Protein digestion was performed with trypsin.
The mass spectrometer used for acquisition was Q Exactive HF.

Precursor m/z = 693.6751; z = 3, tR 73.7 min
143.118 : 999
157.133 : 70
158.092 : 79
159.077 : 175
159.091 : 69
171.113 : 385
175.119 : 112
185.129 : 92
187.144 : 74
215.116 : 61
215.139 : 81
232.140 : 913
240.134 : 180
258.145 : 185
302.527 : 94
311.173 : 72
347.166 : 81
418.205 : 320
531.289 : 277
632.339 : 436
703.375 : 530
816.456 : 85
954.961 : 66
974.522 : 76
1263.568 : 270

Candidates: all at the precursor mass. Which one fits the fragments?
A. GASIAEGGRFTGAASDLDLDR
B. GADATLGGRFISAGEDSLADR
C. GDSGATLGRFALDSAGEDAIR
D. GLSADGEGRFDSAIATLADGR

GLSADGEGRFDSAIATLADGR, option D. Matched ions (b and y): 1 for A, 1 for B, 1 for C and 13 for D.

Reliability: 99%
Peak identities: 175.12 y(1); 232.14 y(2); 347.17 y(3); 418.21 y(4); 531.29 y(5); 632.34 y(6); 703.38 y(7); 816.46 y(8); 974.52 y(10); 954.96 y(19)(2+); 171.11 b(2); 258.15 b(3); 1263.57 b(13); 158.09 y(1)-NH3; 215.12 y(2)-NH3; 240.13 b(3)-H2O; 311.17 b(4)-H2O; 143.12 a(2); 157.13 internal AI-CO; 159.08 internal SA; 185.13 internal AI; 187.14 internal TL-CO; 215.14 internal TL